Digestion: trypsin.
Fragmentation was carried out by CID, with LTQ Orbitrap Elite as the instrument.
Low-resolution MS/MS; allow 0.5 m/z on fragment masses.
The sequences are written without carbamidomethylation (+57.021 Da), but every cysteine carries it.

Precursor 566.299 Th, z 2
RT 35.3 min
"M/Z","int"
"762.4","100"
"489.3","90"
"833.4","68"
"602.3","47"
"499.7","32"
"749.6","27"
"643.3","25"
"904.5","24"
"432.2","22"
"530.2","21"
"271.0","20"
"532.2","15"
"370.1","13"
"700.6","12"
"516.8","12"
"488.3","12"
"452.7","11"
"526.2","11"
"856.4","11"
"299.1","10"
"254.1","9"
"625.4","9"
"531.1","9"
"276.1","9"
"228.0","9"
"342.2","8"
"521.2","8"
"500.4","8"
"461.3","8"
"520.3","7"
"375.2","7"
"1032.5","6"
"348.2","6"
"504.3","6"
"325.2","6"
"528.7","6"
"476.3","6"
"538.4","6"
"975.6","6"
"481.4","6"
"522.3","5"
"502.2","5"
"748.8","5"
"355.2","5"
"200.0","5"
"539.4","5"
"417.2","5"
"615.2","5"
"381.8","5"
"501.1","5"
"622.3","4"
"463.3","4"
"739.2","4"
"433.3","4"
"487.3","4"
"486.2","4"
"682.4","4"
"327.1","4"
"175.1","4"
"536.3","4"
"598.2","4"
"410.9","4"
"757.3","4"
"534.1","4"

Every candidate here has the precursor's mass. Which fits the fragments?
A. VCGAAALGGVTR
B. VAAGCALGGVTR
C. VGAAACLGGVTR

Answer: C
Matched ions (b and y): 13 for A, 17 for B and 24 for C.

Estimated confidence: 0.99
Marked peaks: y1 = 175.1, y2 = 276.1, y3 = 375.2, y4 = 432.2, y5 = 489.3, y6 = 602.3, y7 = 762.4, y7(2+) = 381.8, y8 = 833.4, y8(2+) = 417.2, y9 = 904.5, y9(2+) = 452.7, y10 = 975.6, y10(2+) = 488.3, y11 = 1032.5, y11(2+) = 516.8, b4 = 299.1, b5 = 370.1, b6 = 530.2, b7 = 643.3, b9 = 757.3, b10 = 856.4, b7-H2O = 625.4, b8-H2O = 682.4, b9-H2O = 739.2, a3 = 200.0, a5 = 342.2, a6 = 502.2, y4 isotope = 433.3, b6 isotope = 531.1